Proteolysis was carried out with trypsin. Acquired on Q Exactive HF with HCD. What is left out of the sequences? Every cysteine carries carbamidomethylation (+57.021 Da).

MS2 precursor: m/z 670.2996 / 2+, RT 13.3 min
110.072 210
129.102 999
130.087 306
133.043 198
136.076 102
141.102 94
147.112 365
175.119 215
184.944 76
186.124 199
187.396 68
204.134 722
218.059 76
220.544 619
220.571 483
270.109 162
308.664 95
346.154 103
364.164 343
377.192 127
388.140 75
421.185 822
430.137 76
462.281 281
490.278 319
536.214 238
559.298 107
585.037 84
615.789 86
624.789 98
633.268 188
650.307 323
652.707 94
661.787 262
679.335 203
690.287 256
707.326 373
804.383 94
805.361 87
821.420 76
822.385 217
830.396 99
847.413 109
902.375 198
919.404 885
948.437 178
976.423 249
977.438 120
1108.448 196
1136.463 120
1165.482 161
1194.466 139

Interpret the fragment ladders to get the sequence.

The precursor's neutral mass is 1338.585 Da, given m/z 670.2996 and charge 2+.

The y ladder begins at 19.018 (water plus a proton) and is read from the C-terminus:
y1 147.112: +128.094 = K
y2 204.134: +57.022 = G
y3 364.164: +160.030 = C(+57.02)
y4 421.185: +57.021 = G
y5 536.214: +115.029 = a gap consistent with D
y6 633.268: +97.054 = P
y7 690.287: +57.019 = G
Remainder from the last y ion to MH+: 649.30 = an unassigned stretch

The b-ion series, read from the N-terminus, with a start of 1.007 (one proton):
b? 377.192: +376.185 = an unassigned stretch
b? 490.278: +113.086 = L/I
b? 650.307: +160.029 = C(+57.02)
b? 707.326: +57.019 = G
b? 804.383: +97.057 = P
b? 919.404: +115.021 = a gap consistent with D
b? 976.423: +57.019 = G
b? 1136.463: +160.040 = C(+57.02)
Gap from the last b ion to MH+ - H2O: 185.12 = possibly G + K

Together the steps give [376.185]LCGP[115.021]GCGK, with each open stretch written as its mass. L is written for L/I.

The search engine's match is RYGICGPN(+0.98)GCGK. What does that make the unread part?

RYG weighs 376.186, for the gap of 376.185.
N(+0.98) weighs 115.027, for the gap of 115.021.
The whole peptide comes to 1338.581 Da, against 1338.585 measured.

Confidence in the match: 99%
Peak labels: 129.102 y1-H2O, 130.087 y1-NH3, 133.043 C(cam) immonium, 136.076 Y immonium, 147.112 y1, 186.124 y2-H2O, 204.134 y2, 218.059 int(CG), 270.109 int(GPN(+0.98)), 346.154 y3-H2O, 364.164 y3, 377.192 b3, 421.185 y4, 430.137 int(CGPN(+0.98)), 462.281 a4, 490.278 b4, 536.214 y5, 633.268 y6, 650.307 b5, 661.787 parent-NH3(2+), 679.335 a6, 690.287 y7, 707.326 b6, 804.383 b7, 902.375 b8-NH3, 919.404 b8, 948.437 a9, 976.423 b9, 1136.463 b10